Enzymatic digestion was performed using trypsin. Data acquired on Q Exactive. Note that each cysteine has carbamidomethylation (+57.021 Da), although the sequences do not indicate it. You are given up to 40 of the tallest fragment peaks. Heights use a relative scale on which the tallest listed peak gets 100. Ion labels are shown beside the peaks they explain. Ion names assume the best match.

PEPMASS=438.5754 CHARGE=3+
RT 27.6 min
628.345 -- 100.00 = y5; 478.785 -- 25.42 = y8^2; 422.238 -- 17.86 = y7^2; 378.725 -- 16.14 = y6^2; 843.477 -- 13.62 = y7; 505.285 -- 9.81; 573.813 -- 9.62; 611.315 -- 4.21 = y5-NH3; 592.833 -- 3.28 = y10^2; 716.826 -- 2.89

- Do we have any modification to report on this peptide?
  No, none.

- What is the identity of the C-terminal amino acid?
  That is arginine (R).

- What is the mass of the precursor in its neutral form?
  Neutral mass: 1312.704 Da; formula: (m/z − 1.00728) × 3.

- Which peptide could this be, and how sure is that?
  {"EDLLSKPENIR": "99%"}

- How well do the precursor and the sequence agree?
  The calculated m/z equals 438.5735; accordingly, the error equals +4.3 ppm.